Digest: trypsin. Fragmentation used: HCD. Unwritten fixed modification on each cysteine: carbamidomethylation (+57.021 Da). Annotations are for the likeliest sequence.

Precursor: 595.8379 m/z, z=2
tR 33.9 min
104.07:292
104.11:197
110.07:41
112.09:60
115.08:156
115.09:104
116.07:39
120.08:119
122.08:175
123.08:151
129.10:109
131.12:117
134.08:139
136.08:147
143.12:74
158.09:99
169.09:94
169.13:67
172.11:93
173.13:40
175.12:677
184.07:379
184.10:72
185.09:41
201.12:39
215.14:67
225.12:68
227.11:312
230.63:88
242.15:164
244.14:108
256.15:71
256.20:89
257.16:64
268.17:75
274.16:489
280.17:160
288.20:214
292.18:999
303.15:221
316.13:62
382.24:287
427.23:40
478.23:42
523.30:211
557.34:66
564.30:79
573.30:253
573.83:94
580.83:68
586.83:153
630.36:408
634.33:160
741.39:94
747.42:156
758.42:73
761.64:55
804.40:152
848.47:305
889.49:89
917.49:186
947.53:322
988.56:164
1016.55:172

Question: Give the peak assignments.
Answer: 175.12 y(1), 634.33 y(5), 747.42 y(6), 848.47 y(7), 947.53 y(8), 244.14 b(2), 557.34 b(5), 804.40 b(7), 917.49 b(8), 1016.55 b(9), 158.09 y(1)-NH3, 257.16 y(2)-NH3, 227.11 b(2)-NH3, 427.23 b(4)-NH3, 889.49 a(8), 988.56 a(9), 586.83 precursor-H2O 2+, 112.09 immonium R-NH3

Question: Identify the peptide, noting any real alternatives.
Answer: SRVTLSCLVR
Confidence: firm, 99%